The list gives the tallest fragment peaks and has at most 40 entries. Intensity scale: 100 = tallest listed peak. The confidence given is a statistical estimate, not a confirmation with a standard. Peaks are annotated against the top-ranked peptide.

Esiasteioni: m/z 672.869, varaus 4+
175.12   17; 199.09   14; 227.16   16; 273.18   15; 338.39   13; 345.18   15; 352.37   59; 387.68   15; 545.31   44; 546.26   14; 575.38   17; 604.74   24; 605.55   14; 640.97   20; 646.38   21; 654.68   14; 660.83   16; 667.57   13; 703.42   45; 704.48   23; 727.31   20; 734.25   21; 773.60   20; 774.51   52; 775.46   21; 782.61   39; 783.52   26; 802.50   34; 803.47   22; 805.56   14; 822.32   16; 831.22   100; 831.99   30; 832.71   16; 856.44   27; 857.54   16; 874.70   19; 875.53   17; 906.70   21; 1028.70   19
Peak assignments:
| m/z | ion |
|---|---|
| 175.12 | y(1) |
| 545.31 | y(5) |
| 646.38 | y(6) |
| 856.44 | y(8) |
| 734.25 | y(14) 2+ |
| 782.61 | y(15) 2+ |
| 831.22 | y(16) 2+ |
| 575.38 | b(5) |
| 703.42 | b(6) |
| 352.37 | b(6) 2+ |
| 802.50 | b(7) |
| 1028.70 | b(9) |
| 660.83 | b(12) 2+ |
| 273.18 | y(2)-NH3 or y(5) 2+ |
| 546.26 | y(5) isotope |
| 704.48 | b(6) isotope |
| 803.47 | b(7) isotope |
| 857.54 | y(8) isotope |
First choice: RPHIAQVPEPPPKVANTPLTPASDR
Reliability: 0.99
Modifications: none
Elemental formula: C119H194N36O35
Monoisotopic mass: 2687.4507 Da
Share of listed intensity explained: 56%
Bond coverage: 11 of 24
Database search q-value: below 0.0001
Taxon: Mus musculus
Measured neutral mass: 2687.447 Da
Stretches of unproven order: R1-A5, P8-E9, K13-T17, P18-L19, P21-D24

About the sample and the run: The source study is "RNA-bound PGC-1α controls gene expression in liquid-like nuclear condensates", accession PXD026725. Organism(s): Mus musculus. Proteins were cut into peptides with trypsin. Fragments were measured at unit resolution, so match them within 0.5 m/z.